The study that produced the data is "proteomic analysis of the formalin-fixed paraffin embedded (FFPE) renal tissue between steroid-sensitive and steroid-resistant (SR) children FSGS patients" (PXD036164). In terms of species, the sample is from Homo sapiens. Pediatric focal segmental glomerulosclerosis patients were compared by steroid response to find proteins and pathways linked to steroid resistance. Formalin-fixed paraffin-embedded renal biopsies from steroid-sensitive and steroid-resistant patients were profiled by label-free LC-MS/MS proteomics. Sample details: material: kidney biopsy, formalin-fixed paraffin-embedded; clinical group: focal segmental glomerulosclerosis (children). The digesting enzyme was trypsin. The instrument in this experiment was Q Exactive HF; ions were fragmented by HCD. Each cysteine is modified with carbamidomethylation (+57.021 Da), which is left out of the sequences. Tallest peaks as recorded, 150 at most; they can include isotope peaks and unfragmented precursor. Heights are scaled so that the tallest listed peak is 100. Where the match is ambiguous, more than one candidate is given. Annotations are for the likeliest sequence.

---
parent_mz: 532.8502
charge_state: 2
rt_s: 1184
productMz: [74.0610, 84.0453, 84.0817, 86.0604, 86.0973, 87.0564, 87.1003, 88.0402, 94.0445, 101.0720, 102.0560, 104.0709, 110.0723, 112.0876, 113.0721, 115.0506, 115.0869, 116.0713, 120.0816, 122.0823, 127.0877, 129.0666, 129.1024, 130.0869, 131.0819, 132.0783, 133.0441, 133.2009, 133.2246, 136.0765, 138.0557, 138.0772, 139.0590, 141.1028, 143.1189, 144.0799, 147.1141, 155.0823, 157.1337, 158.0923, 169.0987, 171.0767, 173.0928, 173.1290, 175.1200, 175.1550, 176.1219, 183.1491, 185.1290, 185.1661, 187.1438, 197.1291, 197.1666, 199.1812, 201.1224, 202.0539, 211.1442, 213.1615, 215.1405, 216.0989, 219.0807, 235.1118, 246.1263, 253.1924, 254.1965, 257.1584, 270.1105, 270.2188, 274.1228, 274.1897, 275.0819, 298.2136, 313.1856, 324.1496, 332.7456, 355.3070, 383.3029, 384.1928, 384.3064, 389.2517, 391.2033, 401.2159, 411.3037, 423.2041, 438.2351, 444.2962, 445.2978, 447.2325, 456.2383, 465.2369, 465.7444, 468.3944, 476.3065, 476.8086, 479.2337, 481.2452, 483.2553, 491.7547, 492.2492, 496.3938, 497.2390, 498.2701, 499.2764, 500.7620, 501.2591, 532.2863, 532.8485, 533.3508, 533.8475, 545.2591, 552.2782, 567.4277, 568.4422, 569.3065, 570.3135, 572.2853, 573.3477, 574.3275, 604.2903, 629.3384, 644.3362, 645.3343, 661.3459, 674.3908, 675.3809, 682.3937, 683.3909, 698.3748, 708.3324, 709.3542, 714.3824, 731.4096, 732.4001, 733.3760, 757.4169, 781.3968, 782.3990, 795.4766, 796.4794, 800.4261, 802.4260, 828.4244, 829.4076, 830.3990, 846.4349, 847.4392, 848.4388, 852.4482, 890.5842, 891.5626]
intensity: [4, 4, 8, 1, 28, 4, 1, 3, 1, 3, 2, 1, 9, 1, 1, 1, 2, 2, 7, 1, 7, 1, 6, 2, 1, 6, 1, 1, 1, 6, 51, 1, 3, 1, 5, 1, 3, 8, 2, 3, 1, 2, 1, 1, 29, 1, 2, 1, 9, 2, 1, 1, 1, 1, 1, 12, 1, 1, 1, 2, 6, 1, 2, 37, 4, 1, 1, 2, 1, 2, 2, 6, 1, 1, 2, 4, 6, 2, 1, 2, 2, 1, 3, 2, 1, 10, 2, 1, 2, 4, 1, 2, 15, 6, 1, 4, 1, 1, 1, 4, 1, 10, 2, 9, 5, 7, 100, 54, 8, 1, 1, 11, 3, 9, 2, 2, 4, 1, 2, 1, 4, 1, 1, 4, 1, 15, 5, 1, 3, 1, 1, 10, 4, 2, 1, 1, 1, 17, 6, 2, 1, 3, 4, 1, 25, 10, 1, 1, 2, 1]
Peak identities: 532.8485 is precursor²⁺; 533.3508 is precursor²⁺ 13C; 253.1924 is b2-NH3; 175.1200 is y1; 86.0973 is imm L/I; 795.4766 is y7; 476.3065 is y8²⁺; 682.3937 is y6; 567.4277 is b5; 498.2701 is y4; 569.3065 is y5; 533.8475 is precursor²⁺ 13C2; 476.8086 is y8²⁺ 13C; 298.2136 is int. IIA; 796.4794 is y7 13C; 383.3029 is b3; 683.3909 is y6 13C; 496.3938 is b4; 254.1965 is b2-NH3 13C; 481.2452 is y4-NH3; 355.3070 is a3; 84.0453 is imm E-H2O; 158.0923 is y1-NH3; 570.3135 is y5 13C; 102.0560 is imm E; 499.2764 is y4 13C; 890.5842 is b8; 384.1928 is y3-NH3; 176.1219 is y1 13C; 270.2188 is b2; 468.3944 is a4; 332.7456 is b6²⁺; 112.0876 is imm R-NH3; 87.1003 is imm L/I 13C; 401.2159 is y3; 384.3064 is b3 13C; 552.2782 is y5-NH3
Hits:
  IK(me2)IIAPPER [90%]
Monoisotopic mass: 1063.6754 Da
Intensity explained: 52%
Precursor neutral mass: 1063.686 Da
Residues the ladder does not order: P7-E8